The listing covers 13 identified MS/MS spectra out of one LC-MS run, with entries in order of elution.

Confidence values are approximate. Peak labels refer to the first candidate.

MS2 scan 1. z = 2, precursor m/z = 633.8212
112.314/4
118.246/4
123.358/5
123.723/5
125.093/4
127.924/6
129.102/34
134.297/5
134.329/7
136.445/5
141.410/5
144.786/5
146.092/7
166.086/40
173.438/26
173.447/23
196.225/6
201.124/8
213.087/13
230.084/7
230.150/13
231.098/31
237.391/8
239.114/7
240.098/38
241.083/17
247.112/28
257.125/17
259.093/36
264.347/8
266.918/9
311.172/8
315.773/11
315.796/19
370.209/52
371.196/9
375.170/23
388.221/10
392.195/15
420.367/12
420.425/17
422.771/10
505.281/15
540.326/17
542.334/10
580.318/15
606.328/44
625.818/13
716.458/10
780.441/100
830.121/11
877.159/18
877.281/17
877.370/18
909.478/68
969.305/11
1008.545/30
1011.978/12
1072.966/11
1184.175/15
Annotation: y_4 580.318, y_6 780.441, y_7 909.478, y_8 1008.545, b_2 259.093, b_2-H2O 241.083, a_2 231.098
Likeliest peptide: EEVESLNRKY
Posterior probability: 90%

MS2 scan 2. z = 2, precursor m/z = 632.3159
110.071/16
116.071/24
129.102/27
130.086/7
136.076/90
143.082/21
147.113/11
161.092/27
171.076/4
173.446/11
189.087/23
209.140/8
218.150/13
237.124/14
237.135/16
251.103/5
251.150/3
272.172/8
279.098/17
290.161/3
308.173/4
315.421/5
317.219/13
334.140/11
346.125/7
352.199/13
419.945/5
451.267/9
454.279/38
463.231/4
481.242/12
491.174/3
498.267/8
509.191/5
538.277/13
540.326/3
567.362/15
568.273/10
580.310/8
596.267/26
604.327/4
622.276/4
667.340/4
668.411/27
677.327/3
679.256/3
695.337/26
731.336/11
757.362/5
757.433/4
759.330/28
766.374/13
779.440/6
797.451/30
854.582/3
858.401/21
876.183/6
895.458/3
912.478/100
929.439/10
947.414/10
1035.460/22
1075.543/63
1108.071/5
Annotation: y_1 147.113, y_2 218.150, y_3 317.219, y_4 454.279, y_5 567.362, y_6 668.411, y_7 797.451, y_8 912.478, y_9 1075.543, y_9++ 538.277, b_2 189.087, b_8 947.414, y_1-H2O 129.102, y_1-NH3 130.086, y_7-H2O 779.440, y_8-NH3 895.458, b_2-H2O 171.076, b_3-H2O 334.140, b_6-H2O 679.256, a_2 161.092, int(HV-CO) 209.140, int(HV) 237.135, int(YD-CO) 251.103, int(LH) 251.150, int(YD) 279.098, int(HVA) 308.173, int(DET) 346.125, int(TLH) 352.199, int(TLHV) 451.267, int(ETLH) 481.242, int(TYDE) 509.191, Imm-H 110.071, Imm-Y 136.076
Likeliest peptide: STYDETLHVAK
Posterior probability: 99%

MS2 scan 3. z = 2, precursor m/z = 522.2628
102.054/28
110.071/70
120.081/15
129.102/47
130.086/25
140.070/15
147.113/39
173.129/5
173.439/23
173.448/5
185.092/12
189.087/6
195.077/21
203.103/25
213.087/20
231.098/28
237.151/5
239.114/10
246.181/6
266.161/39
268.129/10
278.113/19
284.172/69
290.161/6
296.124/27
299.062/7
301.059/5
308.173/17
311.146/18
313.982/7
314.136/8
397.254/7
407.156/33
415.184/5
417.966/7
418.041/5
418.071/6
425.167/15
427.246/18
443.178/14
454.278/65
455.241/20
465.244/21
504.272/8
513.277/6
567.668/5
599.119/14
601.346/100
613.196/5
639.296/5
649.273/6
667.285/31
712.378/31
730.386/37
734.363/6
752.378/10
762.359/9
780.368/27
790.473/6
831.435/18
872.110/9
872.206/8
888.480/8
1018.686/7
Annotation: y_1 147.113, y_2 284.172, y_3 397.254, y_4 454.278, y_5 601.346, y_6 730.386, y_7 831.435, b_2 213.087, b_3 314.136, b_4 443.178, y_1-H2O 129.102, y_1-NH3 130.086, y_2-H2O 266.161, y_6-H2O 712.378, b_2-H2O 195.077, b_3-H2O 296.124, b_4-H2O 425.167, a_2 185.092, a_4 415.184, int(TT) 203.103, int(TE) 231.098, int(GIH) 308.173, int(FGIH) 455.241, Imm-E 102.054, Imm-H 110.071, Imm-F 120.081
Likeliest peptide: [-17.0265]-QTTEFGIHK
Posterior probability: 99%

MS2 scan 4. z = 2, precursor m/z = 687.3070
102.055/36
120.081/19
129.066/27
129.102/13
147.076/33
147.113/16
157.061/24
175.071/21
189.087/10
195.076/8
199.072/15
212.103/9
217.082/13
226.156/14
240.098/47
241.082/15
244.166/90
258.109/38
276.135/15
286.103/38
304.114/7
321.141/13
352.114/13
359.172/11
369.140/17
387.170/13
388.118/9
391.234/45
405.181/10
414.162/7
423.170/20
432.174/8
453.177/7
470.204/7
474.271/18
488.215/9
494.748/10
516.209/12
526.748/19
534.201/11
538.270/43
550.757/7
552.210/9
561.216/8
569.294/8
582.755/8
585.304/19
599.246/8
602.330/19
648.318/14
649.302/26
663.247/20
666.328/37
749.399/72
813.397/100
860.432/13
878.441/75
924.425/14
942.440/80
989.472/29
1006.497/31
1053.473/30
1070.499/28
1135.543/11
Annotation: y_1 147.113, y_2 244.166, y_3 391.234, y_4 538.270, y_5 666.328, y_6 813.397, y_7 942.440, y_8 1070.499, b_2 175.071, b_3 304.114, b_4 432.174, b_5 561.216, y_1-H2O 129.102, y_2-H2O 226.156, y_4-CH4SO 474.271, y_5-CH4SO 602.330, y_5-NH3 649.302, y_6-CH4SO 749.399, y_7-CH4SO 878.441, y_7-H2O 924.425, y_8-CH4SO 1006.497, y_8-NH3 1053.473, y_8-H2O++ 526.748, y_9-CH4SO 1135.543, b_2-H2O 157.061, b_3-H2O 286.103, b_4-H2O 414.162, a_2 147.076, int(SE-CO) 189.087, int(SE-H2O) 199.072, int(SE) 217.082, int(EQ-H2O) 240.098, int(EQ) 258.109, int(FQ) 276.135, int(FQM[+15.9949]) 423.170, int(EFQM[+15.9949]) 552.210, Imm-E 102.055, Imm-F 120.081
Likeliest peptide: SSEQEFQM[+15.9949]FPK
Posterior probability: 99%

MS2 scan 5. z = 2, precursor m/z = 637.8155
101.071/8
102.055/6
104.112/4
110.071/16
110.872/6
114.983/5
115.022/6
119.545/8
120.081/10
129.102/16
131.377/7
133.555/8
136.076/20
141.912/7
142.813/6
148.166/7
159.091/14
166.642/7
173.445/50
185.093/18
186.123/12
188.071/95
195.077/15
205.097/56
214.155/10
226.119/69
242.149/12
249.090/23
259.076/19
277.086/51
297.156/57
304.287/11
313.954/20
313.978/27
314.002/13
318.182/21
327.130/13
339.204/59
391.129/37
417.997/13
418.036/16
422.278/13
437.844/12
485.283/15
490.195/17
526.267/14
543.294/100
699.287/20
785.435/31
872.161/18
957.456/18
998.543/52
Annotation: y_1 205.097, y_2 318.182, y_4 543.294, y_6 785.435, y_8 998.543, b_2 277.086, b_3 391.129, b_4 490.195, b_8 957.456, y_4-NH3 526.267, b_2-H2O 259.076, b_3-CH4SO 327.130, a_2 249.090, int(PQL) 339.204, Imm-Q 101.071, Imm-E 102.055, Imm-W 159.091
Likeliest peptide: M[+15.9949]ENVNKPQLW
Posterior probability: 99%

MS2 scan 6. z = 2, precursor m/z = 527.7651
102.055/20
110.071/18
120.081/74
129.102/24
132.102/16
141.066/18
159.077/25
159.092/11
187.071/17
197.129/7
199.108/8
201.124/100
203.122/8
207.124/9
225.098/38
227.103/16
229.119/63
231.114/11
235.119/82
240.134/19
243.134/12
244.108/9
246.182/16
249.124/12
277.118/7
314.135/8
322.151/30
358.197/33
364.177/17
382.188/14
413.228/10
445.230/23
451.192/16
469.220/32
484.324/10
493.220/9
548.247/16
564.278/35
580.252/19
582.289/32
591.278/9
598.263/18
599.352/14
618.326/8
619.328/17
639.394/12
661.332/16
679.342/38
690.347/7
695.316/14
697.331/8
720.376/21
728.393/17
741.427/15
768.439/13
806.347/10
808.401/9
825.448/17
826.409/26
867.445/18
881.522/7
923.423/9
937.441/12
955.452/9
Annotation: y_1 132.102, y_3 358.197, y_4 445.230, y_5 582.289, y_6 679.342, y_7 826.409, y_8 955.452, b_2 229.119, b_6 697.331, b_8 923.423, y_2-H2O 243.134, y_5-H2O 564.278, y_6-H2O 661.332, y_7-H2O 808.401, y_8-H2O 937.441, y_8-H2O++ 469.220, a_2 201.124, int(PE-CO) 199.108, int(PH-CO) 207.124, int(HS) 225.098, int(PE) 227.103, int(PH) 235.119, int(EF-CO) 249.124, int(EF) 277.118, int(SPE) 314.135, int(PHS) 322.151, int(FPH) 382.188, int(HSPE) 451.192, int(PHSPE) 548.247, Imm-E 102.055, Imm-H 110.071, Imm-F 120.081
Likeliest peptide: VEFPHSPEI
Posterior probability: 99%
Likely co-fragmented peptide: MVPEDVPRL, 2+, precursor 528.28. Ions: y_4 484.324, y_5 599.352, y_6 728.393, y_7 825.448

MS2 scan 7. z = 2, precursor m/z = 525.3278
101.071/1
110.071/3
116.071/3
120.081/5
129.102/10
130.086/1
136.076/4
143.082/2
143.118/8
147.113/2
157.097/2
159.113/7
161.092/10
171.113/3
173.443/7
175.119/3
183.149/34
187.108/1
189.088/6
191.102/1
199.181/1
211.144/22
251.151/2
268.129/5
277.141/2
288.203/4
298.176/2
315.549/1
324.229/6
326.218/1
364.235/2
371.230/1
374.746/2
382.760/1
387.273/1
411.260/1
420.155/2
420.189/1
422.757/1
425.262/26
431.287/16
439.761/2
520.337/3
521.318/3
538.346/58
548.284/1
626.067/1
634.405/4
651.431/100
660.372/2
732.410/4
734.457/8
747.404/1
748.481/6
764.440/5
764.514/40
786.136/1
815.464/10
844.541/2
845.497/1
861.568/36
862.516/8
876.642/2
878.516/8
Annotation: y_2 288.203, y_3 425.262, y_4 538.346, y_5 651.431, y_5++ 326.218, y_6 764.514, y_6++ 382.760, y_7 861.568, y_7++ 431.287, b_2 189.088, y_4-H2O 520.337, y_4-NH3 521.318, y_5-NH3 634.405, y_7-NH3 844.541, b_3-H2O 268.129, a_2 161.092, int(PI-CO) 183.149, int(PI) 211.144, int(IH) 251.151, int(SPI) 298.176, int(PII) 324.229, int(IIH) 364.235, int(SPII) 411.260, Imm-H 110.071
Likeliest peptide: TSPIIIHRL
Posterior probability: 99%

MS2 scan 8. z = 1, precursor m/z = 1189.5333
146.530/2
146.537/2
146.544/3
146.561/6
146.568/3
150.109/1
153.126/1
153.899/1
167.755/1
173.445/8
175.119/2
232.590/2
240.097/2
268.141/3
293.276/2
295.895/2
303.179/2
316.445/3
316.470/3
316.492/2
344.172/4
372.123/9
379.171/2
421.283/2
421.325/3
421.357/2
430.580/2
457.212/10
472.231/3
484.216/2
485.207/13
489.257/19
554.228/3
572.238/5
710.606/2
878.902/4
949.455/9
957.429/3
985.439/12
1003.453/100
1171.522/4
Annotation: y_3 489.257, y_7 949.455, b_3 372.123, b_4 485.207, b_5 572.238, b_8 985.439, b_5-H2O 554.228, a_4 457.212, precursor-H2O 1171.522
Likeliest peptide: [-17.0265]-QEMISEQRW
Posterior probability: 99%

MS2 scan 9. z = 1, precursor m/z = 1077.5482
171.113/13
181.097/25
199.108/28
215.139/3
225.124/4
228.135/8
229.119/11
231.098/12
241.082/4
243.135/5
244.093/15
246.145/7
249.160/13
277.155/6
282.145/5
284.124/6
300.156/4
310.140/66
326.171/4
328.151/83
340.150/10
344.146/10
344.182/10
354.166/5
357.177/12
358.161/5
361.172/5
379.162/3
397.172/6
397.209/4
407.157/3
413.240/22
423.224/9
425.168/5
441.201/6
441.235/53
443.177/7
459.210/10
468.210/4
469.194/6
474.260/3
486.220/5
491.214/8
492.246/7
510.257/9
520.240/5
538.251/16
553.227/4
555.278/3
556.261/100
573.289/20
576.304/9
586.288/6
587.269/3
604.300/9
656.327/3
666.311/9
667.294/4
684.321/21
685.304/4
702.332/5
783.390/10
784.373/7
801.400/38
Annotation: y_2 246.145, y_3 361.172, y_4 474.260, y_7 801.400, b_2 277.155, b_5 604.300, y_2-H2O 228.135, y_7-H2O 783.390, y_7-NH3 784.373, b_5-H2O 586.288, a_2 249.160, a_5 576.304
Likeliest peptide: YIPTELDQV
Posterior probability: 90%

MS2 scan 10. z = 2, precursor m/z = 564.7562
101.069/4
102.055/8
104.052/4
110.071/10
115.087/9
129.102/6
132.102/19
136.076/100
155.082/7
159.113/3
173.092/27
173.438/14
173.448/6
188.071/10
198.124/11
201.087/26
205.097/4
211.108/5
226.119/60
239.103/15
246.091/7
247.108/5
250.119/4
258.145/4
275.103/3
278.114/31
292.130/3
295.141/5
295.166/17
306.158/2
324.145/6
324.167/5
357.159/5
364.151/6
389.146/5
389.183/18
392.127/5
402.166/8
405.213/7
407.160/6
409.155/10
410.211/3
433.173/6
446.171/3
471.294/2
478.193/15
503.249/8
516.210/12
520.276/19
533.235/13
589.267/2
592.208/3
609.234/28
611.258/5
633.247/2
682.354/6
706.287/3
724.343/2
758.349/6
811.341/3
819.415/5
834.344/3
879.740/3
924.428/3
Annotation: y_1 132.102, y_2 295.166, y_4 520.276, b_2 201.087, b_3 364.151, b_4 478.193, b_5 609.234, b_6 706.287, b_7 834.344, y_3-H2O 405.213, y_4-NH3 503.249, b_5-NH3 592.208, a_2 173.092, int(PQ-CO) 198.124, int(PQ) 226.119, int(NM) 246.091, int(YN-CO) 250.119, int(YN) 278.114, int(QY) 292.130, int(MPQ) 357.159, int(EYN-H2O) 389.146, int(PQY) 389.183, int(EYN) 407.160, int(YNM) 409.155, Imm-E 102.055, Imm-M 104.052, Imm-Y 136.076
Likeliest peptide: AEYNMPQYI
Posterior probability: 99%

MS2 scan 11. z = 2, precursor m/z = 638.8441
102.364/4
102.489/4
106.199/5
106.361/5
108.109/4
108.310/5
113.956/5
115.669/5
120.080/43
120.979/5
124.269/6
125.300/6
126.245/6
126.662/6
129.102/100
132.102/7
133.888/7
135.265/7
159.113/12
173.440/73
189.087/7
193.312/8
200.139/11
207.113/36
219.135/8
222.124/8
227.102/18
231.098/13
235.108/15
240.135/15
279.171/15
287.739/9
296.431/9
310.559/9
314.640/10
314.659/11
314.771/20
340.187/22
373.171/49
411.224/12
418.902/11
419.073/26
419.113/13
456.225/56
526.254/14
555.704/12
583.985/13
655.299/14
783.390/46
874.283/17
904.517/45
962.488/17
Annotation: y_1 132.102, y_2 279.171, y_8 904.517, b_3 373.171, b_7 783.390, b_2-H2O 240.135, int(PEL) 340.187, int(PELA) 411.224, Imm-F 120.080
Likeliest peptide: KEDPELAKSFI
Posterior probability: 90%

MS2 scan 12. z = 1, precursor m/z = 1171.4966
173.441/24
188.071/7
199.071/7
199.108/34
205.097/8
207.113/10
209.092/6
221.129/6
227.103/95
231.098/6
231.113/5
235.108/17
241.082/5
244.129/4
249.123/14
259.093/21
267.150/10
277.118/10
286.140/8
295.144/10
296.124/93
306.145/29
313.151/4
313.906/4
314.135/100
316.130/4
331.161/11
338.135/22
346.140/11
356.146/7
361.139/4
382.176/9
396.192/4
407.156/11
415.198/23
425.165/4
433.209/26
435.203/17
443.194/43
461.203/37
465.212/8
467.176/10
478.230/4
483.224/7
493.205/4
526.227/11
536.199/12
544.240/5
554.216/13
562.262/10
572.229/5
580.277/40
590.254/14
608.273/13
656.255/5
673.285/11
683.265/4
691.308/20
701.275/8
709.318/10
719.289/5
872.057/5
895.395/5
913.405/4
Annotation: y_1 205.097, y_2 306.145, y_7 913.405, b_2 259.093, b_3 356.146, b_6 719.289, y_3-H2O 435.203, y_7-H2O 895.395, b_4-H2O 467.176, b_5-H2O 554.216, b_6-H2O 701.275, a_2 231.098
Likeliest peptide: EEPESFFTW
Posterior probability: 90%

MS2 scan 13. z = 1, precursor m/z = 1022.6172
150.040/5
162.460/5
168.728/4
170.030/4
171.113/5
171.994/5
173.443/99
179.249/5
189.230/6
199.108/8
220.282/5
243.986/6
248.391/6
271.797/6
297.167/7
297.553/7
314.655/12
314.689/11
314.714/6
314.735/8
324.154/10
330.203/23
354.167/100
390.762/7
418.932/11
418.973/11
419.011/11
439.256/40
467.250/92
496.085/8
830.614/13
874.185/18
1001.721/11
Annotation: y_3 330.203, b_3 354.167, b_4 467.250, a_4 439.256
Likeliest peptide: [-17.0265]-QEILILPTI
Posterior probability: 90%

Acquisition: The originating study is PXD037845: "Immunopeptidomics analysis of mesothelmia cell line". Sample source (organism): Homo sapiens. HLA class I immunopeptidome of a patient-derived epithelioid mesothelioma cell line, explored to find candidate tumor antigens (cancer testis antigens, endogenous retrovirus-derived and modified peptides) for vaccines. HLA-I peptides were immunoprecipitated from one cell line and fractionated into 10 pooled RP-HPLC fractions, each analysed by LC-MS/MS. Enzyme: none (no digestion step). Spectra were acquired on Orbitrap Fusion.